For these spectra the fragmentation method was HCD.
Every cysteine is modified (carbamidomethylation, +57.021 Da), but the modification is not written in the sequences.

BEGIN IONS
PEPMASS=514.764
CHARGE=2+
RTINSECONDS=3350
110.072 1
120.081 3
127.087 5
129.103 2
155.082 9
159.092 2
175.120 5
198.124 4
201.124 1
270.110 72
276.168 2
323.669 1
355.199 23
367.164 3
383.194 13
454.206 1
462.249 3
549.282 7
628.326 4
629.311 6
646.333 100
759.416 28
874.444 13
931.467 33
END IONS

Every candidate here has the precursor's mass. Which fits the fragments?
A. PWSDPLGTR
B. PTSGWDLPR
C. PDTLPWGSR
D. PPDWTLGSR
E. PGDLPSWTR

E, that is, PGDLPSWTR. The number of matched b and y ions is 3 for A, 2 for B, 2 for C, 2 for D and 12 for E.

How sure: very strong
Peak annotations: 127.09 -> a2, 155.08 -> b2, 159.09 -> W immonium, 175.12 -> y1, 270.11 -> b3, 276.17 -> y2, 323.67 -> y5^2, 355.20 -> a4, 383.19 -> b4, 462.25 -> y3, 549.28 -> y4, 628.33 -> y5-H2O, 629.31 -> y5-NH3, 646.33 -> y5, 759.42 -> y6, 874.44 -> y7, 931.47 -> y8